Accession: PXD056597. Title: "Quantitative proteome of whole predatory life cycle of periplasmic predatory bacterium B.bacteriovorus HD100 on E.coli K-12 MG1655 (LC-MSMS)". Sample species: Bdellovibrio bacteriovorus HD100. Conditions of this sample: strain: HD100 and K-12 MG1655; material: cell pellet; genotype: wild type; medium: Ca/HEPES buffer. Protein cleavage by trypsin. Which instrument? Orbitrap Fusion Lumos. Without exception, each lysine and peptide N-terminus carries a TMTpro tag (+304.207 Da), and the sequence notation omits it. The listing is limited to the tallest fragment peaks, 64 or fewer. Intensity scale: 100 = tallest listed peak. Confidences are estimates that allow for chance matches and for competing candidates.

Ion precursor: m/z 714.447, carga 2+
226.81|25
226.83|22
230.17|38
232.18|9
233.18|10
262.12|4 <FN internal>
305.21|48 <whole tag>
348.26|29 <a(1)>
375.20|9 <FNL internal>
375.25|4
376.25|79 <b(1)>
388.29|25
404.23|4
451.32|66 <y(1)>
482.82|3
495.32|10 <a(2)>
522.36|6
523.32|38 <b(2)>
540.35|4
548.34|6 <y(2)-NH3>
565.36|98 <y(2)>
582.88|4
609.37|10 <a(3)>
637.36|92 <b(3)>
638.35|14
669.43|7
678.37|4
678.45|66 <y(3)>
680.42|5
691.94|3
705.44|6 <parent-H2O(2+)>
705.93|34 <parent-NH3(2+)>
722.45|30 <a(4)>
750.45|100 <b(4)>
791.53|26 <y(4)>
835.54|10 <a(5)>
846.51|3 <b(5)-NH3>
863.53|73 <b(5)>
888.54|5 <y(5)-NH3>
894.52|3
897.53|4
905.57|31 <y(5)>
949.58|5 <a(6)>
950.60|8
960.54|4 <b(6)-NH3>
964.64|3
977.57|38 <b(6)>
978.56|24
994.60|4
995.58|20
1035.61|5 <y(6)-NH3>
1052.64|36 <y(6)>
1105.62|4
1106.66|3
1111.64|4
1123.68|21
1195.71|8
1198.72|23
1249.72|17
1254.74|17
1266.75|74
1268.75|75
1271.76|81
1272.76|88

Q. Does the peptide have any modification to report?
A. No modification to report.

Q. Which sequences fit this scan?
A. AFNLLNK (99%)

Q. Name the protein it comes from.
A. Probable cytosol aminopeptidase (pepA, Q6MH10), residues 2 to 8.